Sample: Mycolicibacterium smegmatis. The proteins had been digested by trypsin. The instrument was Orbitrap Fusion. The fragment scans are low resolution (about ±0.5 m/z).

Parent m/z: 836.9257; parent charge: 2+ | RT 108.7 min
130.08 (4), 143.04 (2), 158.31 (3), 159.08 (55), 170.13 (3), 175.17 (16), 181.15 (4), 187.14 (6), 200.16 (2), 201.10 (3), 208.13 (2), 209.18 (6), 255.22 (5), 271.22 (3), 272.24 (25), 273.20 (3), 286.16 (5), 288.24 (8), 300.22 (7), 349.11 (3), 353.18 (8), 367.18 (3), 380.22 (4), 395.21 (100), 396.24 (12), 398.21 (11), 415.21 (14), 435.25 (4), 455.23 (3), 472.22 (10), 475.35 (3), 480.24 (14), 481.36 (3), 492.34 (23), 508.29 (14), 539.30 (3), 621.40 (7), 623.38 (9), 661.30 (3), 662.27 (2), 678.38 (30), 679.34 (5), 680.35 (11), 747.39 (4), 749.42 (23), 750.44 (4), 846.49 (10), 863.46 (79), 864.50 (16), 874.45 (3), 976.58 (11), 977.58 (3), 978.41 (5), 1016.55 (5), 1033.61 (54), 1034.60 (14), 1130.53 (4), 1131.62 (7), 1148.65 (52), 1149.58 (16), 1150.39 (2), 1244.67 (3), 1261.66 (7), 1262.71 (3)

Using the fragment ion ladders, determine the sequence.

The neutral mass of the precursor (m/z 836.9257, 2+) is 1671.837 Da.

y series, read from the C-terminus, starting from water plus a proton (19.018):
y1 175.17: +156.15 = R
y2 288.24: +113.07 = L/I
y3 435.25: +147.01 = F
y4 492.34: +57.09 = G
y5 621.40: +129.06 = E
y6 678.38: +56.98 = G
y7 749.42: +71.04 = A
y8 863.46: +114.04 = N
y9 976.58: +113.12 = L/I
y10 1033.61: +57.03 = G
y11 1148.65: +115.04 = D
y12 1261.66: +113.01 = L/I
From the end of the y ladder to the whole peptide (MH+): 411.18 = residues not identified by this step

From these steps alone: {411.18}LDGLNAGEGFLR. Each L may be isoleucine.

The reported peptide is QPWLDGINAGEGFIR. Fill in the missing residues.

411.18: QPW, 411.191 by calculation
Its calculated mass is 1671.837 Da, and the precursor gives 1671.837.

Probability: 99%
Ions assigned: 395.21 b3-NH3; 863.46 y8; 159.08 imm W; 1033.61 y10; 1148.65 y11; 678.38 y6; 749.42 y7; 492.34 y4; 1149.58 y11 M+1; 864.50 y8 M+1; 175.17 y1; 508.29 b4-NH3; 396.24 b3-NH3 M+1; 680.35 b6-NH3; 976.58 y9; 846.49 y8-NH3; 623.38 b5-NH3; 288.24 y2; 1131.62 y11-NH3; 621.40 y5; 1261.66 y12; 209.18 b2-NH3; 1016.55 y10-NH3; 1130.53 y11-H2O; 750.44 y7 M+1; 435.25 y3; 661.30 y6-NH3; 271.22 y2-NH3; 1244.67 y12-NH3; 1262.71 y12 M+1; 475.35 y4-NH3; 208.13 b2-H2O